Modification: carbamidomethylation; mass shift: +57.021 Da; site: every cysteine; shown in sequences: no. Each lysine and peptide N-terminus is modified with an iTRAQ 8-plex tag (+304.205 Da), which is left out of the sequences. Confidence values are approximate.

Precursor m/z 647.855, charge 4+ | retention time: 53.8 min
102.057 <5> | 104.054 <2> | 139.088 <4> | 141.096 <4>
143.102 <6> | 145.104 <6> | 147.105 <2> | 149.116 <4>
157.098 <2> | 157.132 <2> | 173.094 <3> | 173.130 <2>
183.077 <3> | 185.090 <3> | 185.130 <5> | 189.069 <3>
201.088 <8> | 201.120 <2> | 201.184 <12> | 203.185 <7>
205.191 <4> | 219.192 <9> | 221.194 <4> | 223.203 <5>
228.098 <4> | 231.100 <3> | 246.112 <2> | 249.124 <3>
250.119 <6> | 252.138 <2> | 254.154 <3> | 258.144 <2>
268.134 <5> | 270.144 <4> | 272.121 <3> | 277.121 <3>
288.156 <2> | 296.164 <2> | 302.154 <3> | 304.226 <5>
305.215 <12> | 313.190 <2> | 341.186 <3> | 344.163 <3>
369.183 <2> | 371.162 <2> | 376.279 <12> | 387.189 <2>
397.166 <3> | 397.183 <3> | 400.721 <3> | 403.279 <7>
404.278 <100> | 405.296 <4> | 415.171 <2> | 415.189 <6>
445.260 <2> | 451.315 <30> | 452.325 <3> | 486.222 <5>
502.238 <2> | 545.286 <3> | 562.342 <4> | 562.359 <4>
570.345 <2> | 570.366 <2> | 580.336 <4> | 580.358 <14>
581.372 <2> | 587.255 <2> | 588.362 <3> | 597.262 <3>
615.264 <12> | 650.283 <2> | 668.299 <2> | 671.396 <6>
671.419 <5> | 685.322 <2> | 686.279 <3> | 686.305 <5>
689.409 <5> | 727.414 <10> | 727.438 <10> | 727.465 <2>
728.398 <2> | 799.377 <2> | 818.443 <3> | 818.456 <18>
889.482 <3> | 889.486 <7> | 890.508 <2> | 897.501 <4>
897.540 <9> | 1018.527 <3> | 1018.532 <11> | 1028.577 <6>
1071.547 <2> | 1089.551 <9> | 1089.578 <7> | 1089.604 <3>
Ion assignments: {"451.315": "y1", "580.358": "y2", "727.438": "y3", "897.540": "y5", "1028.577": "y6", "404.278": "b1", "588.362": "b3", "689.409": "b4", "818.456": "b5", "889.486": "b6", "1018.532": "b7", "1089.578": "b8", "562.342": "y2-H2O", "570.345": "b3-H2O", "671.396": "b4-H2O", "1071.547": "b8-H2O", "376.279": "a1", "157.098": "internal-PS-CO", "183.077": "internal-EA-H2O", "185.090": "internal-PS", "189.069": "internal-MG", "201.088": "internal-EA", "270.144": "internal-SSL-H2O", "272.121": "internal-AEA", "288.156": "internal-SSL", "302.154": "internal-LMG", "615.264": "internal-PSTEAE", "104.054": "M immonium"}
First choice: VPSTEAEALASSLMGLFEK
Match confidence: 99%
Modified residues: only the fixed ones | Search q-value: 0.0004 | Protein's organism: Felis catus | Observed mass: 2587.391 Da | Stretches of unproven order: P2-S3, L9-L13, G15-L16

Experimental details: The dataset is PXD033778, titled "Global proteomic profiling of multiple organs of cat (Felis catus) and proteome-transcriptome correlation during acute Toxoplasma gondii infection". Sample species: Felis catus. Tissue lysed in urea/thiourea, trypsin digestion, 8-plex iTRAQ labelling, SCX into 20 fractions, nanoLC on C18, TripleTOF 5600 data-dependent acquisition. Sample conditions: time: 7 days post-infection. Digestion enzyme: trypsin. Source instrument: TripleTOF 5600.